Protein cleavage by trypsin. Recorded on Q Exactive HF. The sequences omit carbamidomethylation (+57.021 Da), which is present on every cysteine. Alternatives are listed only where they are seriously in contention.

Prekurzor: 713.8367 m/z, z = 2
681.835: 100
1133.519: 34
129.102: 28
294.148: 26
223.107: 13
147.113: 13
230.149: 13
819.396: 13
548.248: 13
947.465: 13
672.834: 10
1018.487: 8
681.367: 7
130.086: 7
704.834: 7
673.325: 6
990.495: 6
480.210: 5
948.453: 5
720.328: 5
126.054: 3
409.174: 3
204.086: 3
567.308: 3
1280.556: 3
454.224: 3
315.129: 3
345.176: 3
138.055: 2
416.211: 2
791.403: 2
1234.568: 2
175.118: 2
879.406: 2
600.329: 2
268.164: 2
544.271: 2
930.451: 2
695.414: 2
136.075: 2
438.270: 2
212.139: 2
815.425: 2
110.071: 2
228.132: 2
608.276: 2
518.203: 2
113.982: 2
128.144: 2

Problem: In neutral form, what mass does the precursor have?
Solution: 1425.659 Da, obtained as 2 × (m/z − 1.00728).

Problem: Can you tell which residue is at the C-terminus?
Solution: Residue: lysine (K).

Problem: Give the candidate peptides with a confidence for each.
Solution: RFEDATVQADM(ox)K
Est. probability: 99%

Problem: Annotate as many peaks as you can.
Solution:
681.835 precursor-CH4SO(2+)
1133.519 b10
129.102 y1-H2O
294.148 y2
147.113 y1
230.149 y2-CH4SO
819.396 b7
548.248 b4
947.465 b8
1018.487 b9
130.086 y1-NH3
704.834 precursor-H2O(2+)
990.495 a9
480.210 y4
720.328 b6
409.174 y3
1280.556 b11
315.129 QAD internal
345.176 y3-CH4SO
416.211 y4-CH4SO
791.403 a7
544.271 y5-CH4SO
930.451 y9-CH4SO
815.425 y8-CH4SO
608.276 y5

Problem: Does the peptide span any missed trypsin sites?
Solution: 1 altogether: after R1.